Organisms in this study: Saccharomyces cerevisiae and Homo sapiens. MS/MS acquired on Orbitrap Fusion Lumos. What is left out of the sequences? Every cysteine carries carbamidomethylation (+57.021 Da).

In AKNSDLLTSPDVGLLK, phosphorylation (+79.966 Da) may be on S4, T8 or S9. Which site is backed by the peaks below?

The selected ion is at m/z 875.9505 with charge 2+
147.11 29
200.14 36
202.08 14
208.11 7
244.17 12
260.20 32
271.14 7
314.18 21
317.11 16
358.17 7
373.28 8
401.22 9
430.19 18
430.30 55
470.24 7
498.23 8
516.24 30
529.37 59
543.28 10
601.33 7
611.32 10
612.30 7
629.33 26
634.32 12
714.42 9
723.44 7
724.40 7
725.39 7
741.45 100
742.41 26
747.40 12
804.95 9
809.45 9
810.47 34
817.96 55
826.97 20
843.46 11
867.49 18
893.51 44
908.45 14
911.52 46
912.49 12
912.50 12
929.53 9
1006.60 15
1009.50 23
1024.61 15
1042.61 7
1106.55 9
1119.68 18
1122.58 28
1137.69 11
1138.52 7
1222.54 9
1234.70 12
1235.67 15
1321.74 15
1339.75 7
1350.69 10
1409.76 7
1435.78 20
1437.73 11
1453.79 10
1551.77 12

The peptide is AKNSDLLTS[+79.9663]PDVGLLK, with the modification on S9. Take b8 at 843.46 and y8 at 908.45: this evidence fits S9 and not T8. ion(s): b5 at 516.24, b7 at 742.41 and y10 at 1122.58 | fits: S9 | does not fit: S4.

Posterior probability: 99%
Fragment matches: y1 at 147.11, y2 at 260.20, y3 at 373.28, y4 at 430.30, y5 at 529.37, y7 at 741.45, y8 at 908.45, y9 at 1009.50, y10 at 1122.58, y11 at 1235.67, y12 at 1350.69, y13 at 1437.73, y14 at 1551.77, b2 at 200.14, b3 at 314.18, b4 at 401.22, b5 at 516.24, b6 at 629.33, b7 at 742.41, b8 at 843.46, b11 at 1222.54, y7-H2O at 723.44, y8-H3PO4 at 810.47, y9-H3PO4 at 911.52, y10-H3PO4 at 1024.61, y11-H3PO4 at 1137.69, y13-H3PO4 at 1339.75, y14-H3PO4 at 1453.79, b5-H2O at 498.23, b6-H2O at 611.32, b6-NH3 at 612.30, b7-H2O at 724.40, b7-NH3 at 725.39, b9-H3PO4 at 912.49, a6 at 601.33, a7 at 714.42, prec-H3PO4(2+) at 826.97, int NS at 202.08, int NSD at 317.11, int NSDL at 430.19